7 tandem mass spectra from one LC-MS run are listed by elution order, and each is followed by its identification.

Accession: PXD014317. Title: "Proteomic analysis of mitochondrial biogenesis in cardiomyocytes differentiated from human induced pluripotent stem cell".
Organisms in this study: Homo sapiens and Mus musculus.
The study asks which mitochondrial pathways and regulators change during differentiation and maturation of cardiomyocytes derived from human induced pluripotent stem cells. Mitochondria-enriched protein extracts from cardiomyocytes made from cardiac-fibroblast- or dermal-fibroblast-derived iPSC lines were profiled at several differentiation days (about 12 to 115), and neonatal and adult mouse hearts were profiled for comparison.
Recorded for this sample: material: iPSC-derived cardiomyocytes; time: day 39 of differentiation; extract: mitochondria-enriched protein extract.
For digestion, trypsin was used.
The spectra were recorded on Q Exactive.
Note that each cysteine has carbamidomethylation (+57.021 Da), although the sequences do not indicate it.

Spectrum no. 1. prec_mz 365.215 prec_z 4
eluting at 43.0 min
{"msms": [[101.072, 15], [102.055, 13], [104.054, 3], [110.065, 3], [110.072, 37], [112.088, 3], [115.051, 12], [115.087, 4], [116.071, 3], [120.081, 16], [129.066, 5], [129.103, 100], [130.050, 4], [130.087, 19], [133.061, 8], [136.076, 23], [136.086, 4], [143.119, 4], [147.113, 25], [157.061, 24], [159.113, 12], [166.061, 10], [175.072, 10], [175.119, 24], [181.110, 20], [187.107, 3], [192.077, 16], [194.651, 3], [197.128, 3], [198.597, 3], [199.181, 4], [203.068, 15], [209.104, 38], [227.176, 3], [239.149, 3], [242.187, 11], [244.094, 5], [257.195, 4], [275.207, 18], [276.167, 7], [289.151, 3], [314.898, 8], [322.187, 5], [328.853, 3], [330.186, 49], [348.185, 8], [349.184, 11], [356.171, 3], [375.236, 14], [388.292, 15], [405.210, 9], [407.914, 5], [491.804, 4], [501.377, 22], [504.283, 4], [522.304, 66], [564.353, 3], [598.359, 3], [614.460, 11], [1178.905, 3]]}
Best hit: SDQKQEQLLLKK - 0.99
Theoretical neutral mass: 1456.8249 Da
Matched intensity: 35%
Observed mass: 1456.831 Da
Identified fragments: 101.072 imm Q, 102.055 imm E, 129.103 y1-H2O, 130.087 y1-NH3, 147.113 y1, 175.072 a2, 194.651 y3++, 203.068 b2, 257.195 y2-H2O, 275.207 y2, 388.292 y3, 491.804 y8-NH3++, 501.377 y4, 564.353 y9++, 614.460 y5

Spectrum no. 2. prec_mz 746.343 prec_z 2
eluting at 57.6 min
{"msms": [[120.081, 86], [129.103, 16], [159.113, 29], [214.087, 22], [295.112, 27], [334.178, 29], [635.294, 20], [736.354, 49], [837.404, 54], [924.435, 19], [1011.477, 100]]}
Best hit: SVFM(ox)SSTTSASGTGR - 0.90
Theoretical neutral mass: 1490.6671 Da
Matched intensity: 87%
Observed mass: 1490.671 Da
Identified fragments: 120.081 imm F, 159.113 a2, 295.112 internal FM(ox), 334.178 b3, 736.354 y8, 837.404 y9, 924.435 y10, 1011.477 y11

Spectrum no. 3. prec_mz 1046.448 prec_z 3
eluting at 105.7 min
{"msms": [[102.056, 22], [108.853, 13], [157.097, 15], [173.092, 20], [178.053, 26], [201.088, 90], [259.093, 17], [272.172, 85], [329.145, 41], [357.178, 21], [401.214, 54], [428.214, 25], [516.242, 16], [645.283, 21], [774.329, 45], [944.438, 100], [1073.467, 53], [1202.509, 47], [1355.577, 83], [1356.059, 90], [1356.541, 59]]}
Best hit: AEVGAPLSPDHSEEEEEEEEGLEEDEPR - 0.90
Theoretical neutral mass: 3136.3116 Da
Matched intensity: 76%
Observed mass: 3136.322 Da
Identified fragments: 102.056 imm E, 157.097 internal VG, 173.092 a2, 201.088 b2, 259.093 internal EE, 272.172 y2, 357.178 b4, 401.214 y3, 428.214 b5, 516.242 y4, 645.283 y5, 774.329 y6, 944.438 y8, 1073.467 y9, 1202.509 y10, 1355.577 y23++

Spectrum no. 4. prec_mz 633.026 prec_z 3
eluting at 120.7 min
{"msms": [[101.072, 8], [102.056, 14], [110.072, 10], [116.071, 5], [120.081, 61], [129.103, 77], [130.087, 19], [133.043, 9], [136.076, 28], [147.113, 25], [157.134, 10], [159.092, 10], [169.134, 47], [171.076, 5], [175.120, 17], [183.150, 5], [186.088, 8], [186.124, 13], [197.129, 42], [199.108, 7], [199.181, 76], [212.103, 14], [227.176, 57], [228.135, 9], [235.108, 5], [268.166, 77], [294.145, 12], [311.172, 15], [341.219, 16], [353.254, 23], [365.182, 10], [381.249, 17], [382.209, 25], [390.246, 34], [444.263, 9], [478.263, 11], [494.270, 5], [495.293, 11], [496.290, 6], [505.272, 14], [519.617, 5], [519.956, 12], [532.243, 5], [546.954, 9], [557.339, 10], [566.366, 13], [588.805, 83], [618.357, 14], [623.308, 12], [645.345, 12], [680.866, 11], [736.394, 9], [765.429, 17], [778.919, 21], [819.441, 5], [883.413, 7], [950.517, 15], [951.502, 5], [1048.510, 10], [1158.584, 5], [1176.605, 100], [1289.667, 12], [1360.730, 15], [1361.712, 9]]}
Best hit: ILNPVAIPEGQFIDSRK - 0.99
Theoretical neutral mass: 1896.0469 Da
Matched intensity: 74%
Observed mass: 1896.056 Da
Identified fragments: 101.072 imm Q, 102.056 imm E, 120.081 imm F, 129.103 y1-H2O, 130.087 y1-NH3, 147.113 y1, 169.134 internal PV-CO, 186.088 internal GQ, 197.129 internal PV, 199.181 a2, 212.103 internal NP, 227.176 b2, 228.135 internal LN, 268.166 internal PVA, 311.172 internal NPV, 341.219 b3, 381.249 internal PVAI, 382.209 internal NPVA, 390.246 y3, 505.272 y4, 519.617 y14+++, 588.805 y10++, 618.357 y5, 645.345 y11++, 680.866 y12++, 765.429 y6, 778.919 y14++, 950.517 y8, 1158.584 y10-H2O, 1176.605 y10, 1360.730 y12

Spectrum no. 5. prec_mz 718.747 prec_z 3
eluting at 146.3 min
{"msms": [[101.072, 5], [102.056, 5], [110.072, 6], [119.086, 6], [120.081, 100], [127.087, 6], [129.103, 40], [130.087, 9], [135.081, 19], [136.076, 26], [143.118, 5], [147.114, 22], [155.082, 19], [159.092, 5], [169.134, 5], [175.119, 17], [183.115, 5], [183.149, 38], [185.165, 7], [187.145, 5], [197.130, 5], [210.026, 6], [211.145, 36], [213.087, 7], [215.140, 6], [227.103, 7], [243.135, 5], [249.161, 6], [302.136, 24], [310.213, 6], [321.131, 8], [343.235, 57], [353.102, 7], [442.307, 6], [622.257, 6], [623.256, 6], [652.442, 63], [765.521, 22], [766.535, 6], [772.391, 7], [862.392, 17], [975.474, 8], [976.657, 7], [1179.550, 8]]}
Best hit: TKVM(ox)QEEIFGPILPIVPVK - 0.90
Theoretical neutral mass: 2153.2170 Da
Matched intensity: 72%
Observed mass: 2153.219 Da
Identified fragments: 101.072 imm Q, 102.056 imm E, 120.081 imm F, 127.087 internal GP-CO, 129.103 y1-H2O, 130.087 y1-NH3, 147.114 y1, 155.082 internal GP, 169.134 internal VP-CO, 183.149 internal PI-CO, 197.130 internal VP, 211.145 internal PI, 215.140 internal EI-CO, 243.135 internal EI, 310.213 internal PIV, 343.235 y3, 442.307 y4, 652.442 y6, 765.521 y7, 862.392 b7, 975.474 b8, 1179.550 b10

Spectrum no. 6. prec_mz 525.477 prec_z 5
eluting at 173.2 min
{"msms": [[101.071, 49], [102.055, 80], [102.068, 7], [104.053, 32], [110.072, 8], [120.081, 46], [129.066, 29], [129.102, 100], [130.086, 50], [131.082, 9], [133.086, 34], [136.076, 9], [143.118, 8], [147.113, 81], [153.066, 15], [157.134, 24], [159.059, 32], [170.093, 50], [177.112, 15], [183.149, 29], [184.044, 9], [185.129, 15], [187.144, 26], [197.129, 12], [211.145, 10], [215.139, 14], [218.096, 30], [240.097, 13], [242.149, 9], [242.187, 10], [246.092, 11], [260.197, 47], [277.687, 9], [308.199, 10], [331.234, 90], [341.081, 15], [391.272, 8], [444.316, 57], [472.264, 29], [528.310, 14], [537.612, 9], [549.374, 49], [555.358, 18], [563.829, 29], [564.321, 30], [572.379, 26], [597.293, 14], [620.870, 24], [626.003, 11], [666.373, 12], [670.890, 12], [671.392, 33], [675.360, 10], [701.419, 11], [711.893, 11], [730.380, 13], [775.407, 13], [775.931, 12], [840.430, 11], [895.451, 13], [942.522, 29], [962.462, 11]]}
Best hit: NMEQTIKDLQHRLDEAEQIALK - 0.90
Theoretical neutral mass: 2622.3435 Da
Matched intensity: 46%
Observed mass: 2622.349 Da
Identified fragments: 101.071 imm Q, 102.055 imm E, 104.053 imm M, 110.072 imm H, 129.102 y1-H2O, 130.086 y1-NH3, 147.113 y1, 218.096 a2, 242.187 y2-H2O, 246.092 b2, 260.197 y2, 331.234 y3, 444.316 y4, 555.358 y5-NH3, 572.379 y5, 701.419 y6, 711.893 y12++

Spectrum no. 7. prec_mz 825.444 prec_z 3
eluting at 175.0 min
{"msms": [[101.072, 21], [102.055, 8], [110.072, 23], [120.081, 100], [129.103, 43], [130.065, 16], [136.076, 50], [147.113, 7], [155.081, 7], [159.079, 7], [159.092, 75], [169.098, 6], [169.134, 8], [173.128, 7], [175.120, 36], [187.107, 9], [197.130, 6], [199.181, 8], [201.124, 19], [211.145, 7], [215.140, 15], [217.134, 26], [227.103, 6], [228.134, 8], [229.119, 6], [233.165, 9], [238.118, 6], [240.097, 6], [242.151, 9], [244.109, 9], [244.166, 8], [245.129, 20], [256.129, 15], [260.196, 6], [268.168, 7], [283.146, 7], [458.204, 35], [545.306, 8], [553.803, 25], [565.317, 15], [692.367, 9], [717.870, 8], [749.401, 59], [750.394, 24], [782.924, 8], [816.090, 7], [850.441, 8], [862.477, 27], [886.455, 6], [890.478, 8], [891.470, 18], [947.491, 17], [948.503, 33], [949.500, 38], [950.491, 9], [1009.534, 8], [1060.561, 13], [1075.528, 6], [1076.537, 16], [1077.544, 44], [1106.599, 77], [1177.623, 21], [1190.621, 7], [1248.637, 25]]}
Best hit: ATTPVIM(ox)VGPGTGVAPFIGFIQER - 0.90
Theoretical neutral mass: 2473.3039 Da
Matched intensity: 37%
Observed mass: 2473.310 Da
Identified fragments: 101.072 imm Q, 102.055 imm E, 120.081 imm F, 155.081 b2-H2O, 175.120 y1, 228.134 internal GVA, 256.129 b3-H2O, 268.168 internal VAP, 545.306 y4, 553.803 y9++, 692.367 y5, 749.401 y6, 862.477 y7, 886.455 b9, 1009.534 y8, 1106.599 y9, 1177.623 y10
Apparently also in the isolation window: DVWGIEGPIDAAFTR, 2+, precursor 823.91. Ions: 458.204 b4, 890.478 y8, 947.491 y9, 1076.537 y10